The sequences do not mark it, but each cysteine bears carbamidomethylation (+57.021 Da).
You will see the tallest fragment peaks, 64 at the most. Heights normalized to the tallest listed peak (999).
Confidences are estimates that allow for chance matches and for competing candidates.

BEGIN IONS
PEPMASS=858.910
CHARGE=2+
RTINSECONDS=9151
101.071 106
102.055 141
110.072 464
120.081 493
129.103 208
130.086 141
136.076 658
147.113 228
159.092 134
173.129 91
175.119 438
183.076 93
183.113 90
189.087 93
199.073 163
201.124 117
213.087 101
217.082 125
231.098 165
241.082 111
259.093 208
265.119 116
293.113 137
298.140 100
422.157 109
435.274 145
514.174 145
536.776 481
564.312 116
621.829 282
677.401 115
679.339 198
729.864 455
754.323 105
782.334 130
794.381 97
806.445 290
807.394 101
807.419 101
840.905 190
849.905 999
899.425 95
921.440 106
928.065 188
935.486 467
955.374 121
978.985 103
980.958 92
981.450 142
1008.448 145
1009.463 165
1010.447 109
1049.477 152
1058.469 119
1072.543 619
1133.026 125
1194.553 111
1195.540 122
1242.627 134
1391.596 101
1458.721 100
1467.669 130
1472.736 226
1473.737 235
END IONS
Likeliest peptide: EETDGLHEELEFIR - confident
Calculated mass: 1715.8002 Da
Share of listed intensity explained: 55%
Backbone bonds with an ion: 11 of 13
Source protein: Microtubule-actin cross-linking factor 1, isoforms 6/7 (MACF1, O94854)
Organism: Homo sapiens
Residues whose order the peaks leave open: G5-L6, F12-I13
Peak annotations:
y1 175.119
y3 435.274
y4 564.312
y5 677.401
y6 806.445
y7 935.486
y8 1072.543
y8^2 536.776
y10^2 621.829
y11^2 679.339
y12 1458.721
y12^2 729.864
y13^2 794.381
b2 259.093
b7 782.334
b2-H2O 241.082
b5-H2O 514.174
a1 102.055
a2 231.098
precursor-H2O^2 849.905
int. TD-CO 189.087
int. TD-H2O 199.073
int. TD 217.082
immonium H 110.072
immonium F 120.081

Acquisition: The sample analysed here came from Homo sapiens. Conditions of this sample: material: cells; extract: HLA class I bound peptides (immunoprecipitation); fraction: SCX fraction 2. The data were collected using HCD fragmentation.